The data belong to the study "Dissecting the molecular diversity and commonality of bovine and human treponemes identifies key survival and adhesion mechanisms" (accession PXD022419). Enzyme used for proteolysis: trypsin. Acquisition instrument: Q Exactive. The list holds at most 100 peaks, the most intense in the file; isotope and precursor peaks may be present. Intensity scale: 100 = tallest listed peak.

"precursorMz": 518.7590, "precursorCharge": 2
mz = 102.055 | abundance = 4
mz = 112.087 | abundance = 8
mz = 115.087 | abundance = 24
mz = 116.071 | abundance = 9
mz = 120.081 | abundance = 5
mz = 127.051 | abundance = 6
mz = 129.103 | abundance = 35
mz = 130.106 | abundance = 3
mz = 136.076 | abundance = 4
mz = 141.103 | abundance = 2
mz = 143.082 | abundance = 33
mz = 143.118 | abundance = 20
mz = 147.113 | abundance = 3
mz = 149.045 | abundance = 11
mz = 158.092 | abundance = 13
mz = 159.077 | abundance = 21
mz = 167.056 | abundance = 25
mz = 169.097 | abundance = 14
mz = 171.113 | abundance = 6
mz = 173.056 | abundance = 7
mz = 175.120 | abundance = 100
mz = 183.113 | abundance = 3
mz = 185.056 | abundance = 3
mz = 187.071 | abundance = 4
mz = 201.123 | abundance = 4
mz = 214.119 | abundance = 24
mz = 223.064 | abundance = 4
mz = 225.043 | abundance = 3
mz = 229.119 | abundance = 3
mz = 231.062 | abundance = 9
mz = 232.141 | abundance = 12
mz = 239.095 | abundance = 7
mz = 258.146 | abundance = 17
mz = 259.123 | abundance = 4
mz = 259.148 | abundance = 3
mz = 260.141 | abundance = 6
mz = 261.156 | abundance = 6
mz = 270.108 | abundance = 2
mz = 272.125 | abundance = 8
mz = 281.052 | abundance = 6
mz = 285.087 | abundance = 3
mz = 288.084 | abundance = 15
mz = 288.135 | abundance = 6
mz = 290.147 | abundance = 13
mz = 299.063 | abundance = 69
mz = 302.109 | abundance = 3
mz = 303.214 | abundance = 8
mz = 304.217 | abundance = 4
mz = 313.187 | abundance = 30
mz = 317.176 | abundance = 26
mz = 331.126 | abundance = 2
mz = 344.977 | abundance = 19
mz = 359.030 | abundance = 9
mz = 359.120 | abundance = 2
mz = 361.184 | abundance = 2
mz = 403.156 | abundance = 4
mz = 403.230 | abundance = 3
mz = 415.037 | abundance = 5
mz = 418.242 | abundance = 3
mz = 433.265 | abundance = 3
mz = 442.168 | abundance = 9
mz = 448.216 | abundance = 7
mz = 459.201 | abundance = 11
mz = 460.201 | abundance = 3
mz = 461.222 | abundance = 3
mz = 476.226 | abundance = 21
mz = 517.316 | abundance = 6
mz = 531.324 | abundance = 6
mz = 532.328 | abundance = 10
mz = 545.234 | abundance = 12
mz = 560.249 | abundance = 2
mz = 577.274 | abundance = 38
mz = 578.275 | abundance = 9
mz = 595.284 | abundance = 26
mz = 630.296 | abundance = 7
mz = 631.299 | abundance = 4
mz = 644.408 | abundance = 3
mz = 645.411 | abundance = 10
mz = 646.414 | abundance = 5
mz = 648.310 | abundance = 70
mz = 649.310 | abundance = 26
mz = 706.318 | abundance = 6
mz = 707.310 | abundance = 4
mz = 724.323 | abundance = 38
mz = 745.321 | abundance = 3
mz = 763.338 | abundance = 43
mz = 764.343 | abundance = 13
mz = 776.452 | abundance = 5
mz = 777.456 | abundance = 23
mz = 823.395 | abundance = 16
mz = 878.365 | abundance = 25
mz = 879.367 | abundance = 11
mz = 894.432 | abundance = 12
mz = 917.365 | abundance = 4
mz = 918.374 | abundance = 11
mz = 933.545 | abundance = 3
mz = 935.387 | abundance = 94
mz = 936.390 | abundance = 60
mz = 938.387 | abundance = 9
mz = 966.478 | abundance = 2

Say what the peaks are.
175.120 → y1
232.141 → y2
361.184 → y3
448.216 → y4
595.284 → y5
724.323 → y6
823.395 → y7
894.432 → y8
143.082 → b2
214.119 → b3
313.187 → b4
158.092 → y1-NH3
577.274 → y5-H2O
706.318 → y6-H2O
115.087 → a2
102.055 → Imm-E
112.087 → Imm-R-NH3
120.081 → Imm-F
578.275 → y5-H2O+i

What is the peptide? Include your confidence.
AAAVEFSEGR
Certainty: firm, 99%
Probably mixed in: VGDDATWDR/2 at m/z 517.73, with b3 272.125, y2 290.147, y3 476.226, y5 648.310, b7 745.321, y6 763.338, y7 878.365, y8 935.387